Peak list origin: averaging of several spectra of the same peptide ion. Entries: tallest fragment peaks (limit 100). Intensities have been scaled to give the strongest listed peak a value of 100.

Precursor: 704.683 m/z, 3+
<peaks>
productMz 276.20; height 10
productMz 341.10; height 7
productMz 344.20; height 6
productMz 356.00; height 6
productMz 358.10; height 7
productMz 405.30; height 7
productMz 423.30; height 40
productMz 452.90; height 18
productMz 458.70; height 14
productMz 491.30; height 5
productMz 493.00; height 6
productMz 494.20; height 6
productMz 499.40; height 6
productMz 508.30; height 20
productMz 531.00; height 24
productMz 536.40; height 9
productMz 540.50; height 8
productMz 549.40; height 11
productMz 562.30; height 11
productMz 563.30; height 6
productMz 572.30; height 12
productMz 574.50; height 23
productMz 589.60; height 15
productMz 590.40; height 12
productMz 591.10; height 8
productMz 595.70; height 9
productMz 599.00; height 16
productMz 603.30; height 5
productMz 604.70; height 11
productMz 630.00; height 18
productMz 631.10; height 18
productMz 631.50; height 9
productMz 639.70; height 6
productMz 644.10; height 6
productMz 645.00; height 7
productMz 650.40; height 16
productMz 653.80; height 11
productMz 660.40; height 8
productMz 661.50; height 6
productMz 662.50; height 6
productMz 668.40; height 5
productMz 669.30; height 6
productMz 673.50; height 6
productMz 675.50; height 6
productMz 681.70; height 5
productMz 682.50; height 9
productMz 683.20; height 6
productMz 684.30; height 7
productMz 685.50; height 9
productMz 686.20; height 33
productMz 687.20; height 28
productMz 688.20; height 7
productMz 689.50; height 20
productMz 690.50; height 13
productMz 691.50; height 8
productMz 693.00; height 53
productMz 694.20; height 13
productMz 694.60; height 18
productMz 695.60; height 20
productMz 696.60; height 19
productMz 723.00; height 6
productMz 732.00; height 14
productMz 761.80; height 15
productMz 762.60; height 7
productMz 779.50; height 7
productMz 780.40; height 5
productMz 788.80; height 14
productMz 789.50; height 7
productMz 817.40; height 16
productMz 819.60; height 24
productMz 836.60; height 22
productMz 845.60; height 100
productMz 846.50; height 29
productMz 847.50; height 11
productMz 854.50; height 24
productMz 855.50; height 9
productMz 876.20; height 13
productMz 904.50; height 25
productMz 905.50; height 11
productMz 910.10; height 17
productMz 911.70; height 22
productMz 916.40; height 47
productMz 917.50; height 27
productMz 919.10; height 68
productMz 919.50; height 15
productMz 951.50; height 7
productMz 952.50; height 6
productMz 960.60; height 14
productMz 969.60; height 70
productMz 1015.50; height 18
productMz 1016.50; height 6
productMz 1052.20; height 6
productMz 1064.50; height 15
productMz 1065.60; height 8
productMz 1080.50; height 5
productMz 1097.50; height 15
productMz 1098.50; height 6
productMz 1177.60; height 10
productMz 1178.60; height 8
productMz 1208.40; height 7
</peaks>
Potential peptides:
- DRSEDTLVVQDFGNIFTR | 99%
Molecular formula: C91H142N26O32; Calculated monoisotopic mass: 2111.0283 Da; Explained intensity: 41%; Backbone bonds with an ion: 10 of 17; Order not shown by the fragments: D1-D5, T6-L7, F12-G13, T17-R18
Explained peaks: y2 = 276.20, y3 = 423.30, y4 = 536.40, y5 = 650.40, y7 = 854.50, y9 = 1097.50, y9^2 = 549.40, y10^2 = 599.00, b5 = 603.30, b7 = 817.40, b8 = 916.40, b9 = 1015.50, b9^2 = 508.30, b10^2 = 572.30, b11^2 = 630.00, b13^2 = 732.00, b15^2 = 845.60, b16^2 = 919.10, y3-H2O = 405.30, y8-H2O = 951.50, b16-H2O^2 = 910.10, b17-H2O^2 = 960.60, y8 or b17^2 = 969.60, y7 13C = 855.50, b8 13C = 917.50, b9 13C = 1016.50, y9 13C = 1098.50

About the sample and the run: The biological source of the sample is Rattus norvegicus. Fragmentation: CID. MS2 resolution: low (0.5 m/z tolerance).